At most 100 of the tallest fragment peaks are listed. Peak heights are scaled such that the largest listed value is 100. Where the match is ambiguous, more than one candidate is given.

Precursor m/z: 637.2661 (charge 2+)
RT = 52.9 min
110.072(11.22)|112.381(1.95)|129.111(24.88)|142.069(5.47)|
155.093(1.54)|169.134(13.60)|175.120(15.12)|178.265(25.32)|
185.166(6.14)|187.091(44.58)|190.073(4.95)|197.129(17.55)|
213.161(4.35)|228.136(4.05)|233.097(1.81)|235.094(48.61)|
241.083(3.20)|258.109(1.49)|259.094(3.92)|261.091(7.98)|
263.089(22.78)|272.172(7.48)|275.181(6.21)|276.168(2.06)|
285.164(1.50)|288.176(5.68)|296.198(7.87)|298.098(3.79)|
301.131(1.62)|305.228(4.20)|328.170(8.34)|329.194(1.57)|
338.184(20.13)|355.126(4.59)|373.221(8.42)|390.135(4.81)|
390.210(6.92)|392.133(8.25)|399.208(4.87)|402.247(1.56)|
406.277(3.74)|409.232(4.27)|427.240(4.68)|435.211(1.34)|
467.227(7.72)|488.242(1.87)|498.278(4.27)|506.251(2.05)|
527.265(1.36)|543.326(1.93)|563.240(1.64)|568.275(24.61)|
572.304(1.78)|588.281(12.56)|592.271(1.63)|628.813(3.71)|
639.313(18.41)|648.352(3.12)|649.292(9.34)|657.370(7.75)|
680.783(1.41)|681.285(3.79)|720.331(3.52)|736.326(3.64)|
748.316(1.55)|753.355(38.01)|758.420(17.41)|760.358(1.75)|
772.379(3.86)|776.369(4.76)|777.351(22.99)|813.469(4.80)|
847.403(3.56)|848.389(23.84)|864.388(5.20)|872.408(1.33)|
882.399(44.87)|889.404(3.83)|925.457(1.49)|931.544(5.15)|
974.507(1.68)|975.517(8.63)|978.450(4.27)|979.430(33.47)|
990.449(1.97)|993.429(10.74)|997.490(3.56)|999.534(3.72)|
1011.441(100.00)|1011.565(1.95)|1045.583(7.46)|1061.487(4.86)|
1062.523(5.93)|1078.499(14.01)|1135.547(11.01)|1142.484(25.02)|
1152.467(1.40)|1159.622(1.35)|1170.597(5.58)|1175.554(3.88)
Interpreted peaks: y1 at 175.120 | y2 at 338.184 | y3 at 467.227 | y4 at 568.275 | y5 at 639.313 | y6 at 753.355 | y7 at 882.399 | y8 at 1011.441 | y9 at 1142.484 | b2 at 263.089 | b3 at 392.133 | y6-NH3 at 736.326 | y7-H2O at 864.388 | y8-H2O at 993.429 | a2 at 235.094 | int ME-CO at 233.097 | int EE-H2O at 241.083 | int EE at 259.094 | int ME at 261.091 | int MEE at 390.135
Putative peptide: MMEENATEYR
P(correct): 0.99
Modified residues: none; Molecular formula: C51H80N14O20S2; Calculated mass: 1272.5115 Da; Precursor error: +4.8 ppm; Explained intensity: 44%; Cleavages seen: 9 of 9; Species: Rhizobium etli; Neutral mass: 1272.518 Da

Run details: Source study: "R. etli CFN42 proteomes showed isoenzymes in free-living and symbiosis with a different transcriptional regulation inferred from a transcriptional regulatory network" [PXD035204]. Material from Rhizobium etli CFN 42 was analysed. Sample conditions: strain: CFN42; material: bacteroids from root nodules; setting: symbiosis with Phaseolus vulgaris; time: 18 days post-inoculation. Enzyme used for proteolysis: trypsin. Instrument: LTQ; fragmentation: HCD.